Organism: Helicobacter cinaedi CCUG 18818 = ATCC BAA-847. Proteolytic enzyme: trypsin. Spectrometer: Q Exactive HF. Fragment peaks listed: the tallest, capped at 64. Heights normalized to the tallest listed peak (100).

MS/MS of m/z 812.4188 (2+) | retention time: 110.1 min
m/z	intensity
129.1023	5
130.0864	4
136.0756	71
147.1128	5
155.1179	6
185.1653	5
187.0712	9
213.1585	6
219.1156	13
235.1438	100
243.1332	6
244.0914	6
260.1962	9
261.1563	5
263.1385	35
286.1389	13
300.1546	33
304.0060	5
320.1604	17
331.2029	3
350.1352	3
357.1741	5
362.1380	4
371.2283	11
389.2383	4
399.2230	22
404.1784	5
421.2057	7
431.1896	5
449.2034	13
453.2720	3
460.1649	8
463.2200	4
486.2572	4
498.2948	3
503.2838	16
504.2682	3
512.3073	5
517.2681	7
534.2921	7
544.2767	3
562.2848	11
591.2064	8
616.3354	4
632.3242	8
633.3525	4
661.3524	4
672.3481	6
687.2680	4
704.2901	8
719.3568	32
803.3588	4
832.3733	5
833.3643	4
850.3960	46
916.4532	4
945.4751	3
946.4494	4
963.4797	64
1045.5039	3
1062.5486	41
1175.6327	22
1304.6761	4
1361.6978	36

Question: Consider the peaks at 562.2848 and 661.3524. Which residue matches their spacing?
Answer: The distance between the peaks is 99.0676, which fits the residue mass of valine (V), 99.0684.

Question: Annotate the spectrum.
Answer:
y1: 147.1128
y2: 260.1962
y3: 389.2383
y4: 503.2838
y5: 632.3242
y6: 719.3568
y7: 850.3960
y8: 963.4797
y9: 1062.5486
y10: 1175.6327
y11: 1304.6761
y12: 1361.6978
b2: 263.1385
b3: 320.1604
b4: 449.2034
b5: 562.2848
b6: 661.3524
y1-H2O: 129.1023
y1-NH3: 130.0864
y3-H2O: 371.2283
y4-NH3: 486.2572
y7-NH3: 833.3643
y8-H2O: 945.4751
y8-NH3: 946.4494
y12-H2O++: 672.3481
b4-H2O: 431.1896
b5-H2O: 544.2767
a2: 235.1438
a4: 421.2057
a5: 534.2921
int LV-CO: 185.1653
int GE: 187.0712
int LV: 213.1585
int EL: 243.1332
int EN: 244.0914
int VGE: 286.1389
int GEL: 300.1546
int NEL: 357.1741
int VGEL: 399.2230
int SENE: 460.1649
immonium Y: 136.0756

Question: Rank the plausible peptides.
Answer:
1. YVGELVIMSENELK (prob. 99%)

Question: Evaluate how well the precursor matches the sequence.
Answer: The m/z should be 812.4186 in theory, so the error is +0.3 ppm.

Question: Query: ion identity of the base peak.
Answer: Peak m/z 235.1438 -> a2: the first 2 residues (YV), charge 1+, minus CO.

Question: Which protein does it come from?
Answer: DNA-directed RNA polymerase subunit alpha (rpoA, A0AAI8QGM9), residues 275 to 288.